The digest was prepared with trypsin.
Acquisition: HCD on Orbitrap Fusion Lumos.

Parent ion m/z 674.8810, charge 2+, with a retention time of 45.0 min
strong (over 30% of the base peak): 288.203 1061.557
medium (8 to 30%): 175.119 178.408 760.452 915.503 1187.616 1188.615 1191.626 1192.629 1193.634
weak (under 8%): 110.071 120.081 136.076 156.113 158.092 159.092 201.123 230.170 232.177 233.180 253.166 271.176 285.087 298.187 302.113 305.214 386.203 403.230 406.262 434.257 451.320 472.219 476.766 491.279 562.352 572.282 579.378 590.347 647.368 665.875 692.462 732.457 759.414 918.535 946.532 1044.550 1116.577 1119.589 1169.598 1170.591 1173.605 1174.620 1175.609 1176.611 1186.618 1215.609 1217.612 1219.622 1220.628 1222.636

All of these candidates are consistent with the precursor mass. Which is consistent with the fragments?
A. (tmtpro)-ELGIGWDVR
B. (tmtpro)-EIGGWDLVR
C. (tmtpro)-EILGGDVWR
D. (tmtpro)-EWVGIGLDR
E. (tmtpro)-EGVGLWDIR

E

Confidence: 99%
Matched peaks:
y1	175.119
y2	288.203
y3	403.230
y6	759.414
y8	915.503
b1	434.257
b2	491.279
b3	590.347
b4	647.368
b5	760.452
b6	946.532
b7	1061.557
y1-NH3	158.092
y2-NH3	271.176
y3-NH3	386.203
y4-NH3	572.282
a1	406.262
a3	562.352
a5	732.457
a6	918.535
prec-H2O^2	665.875
internal WD	302.113
internal GLWD	472.219
Imm-W	159.092
cleaved tag	305.214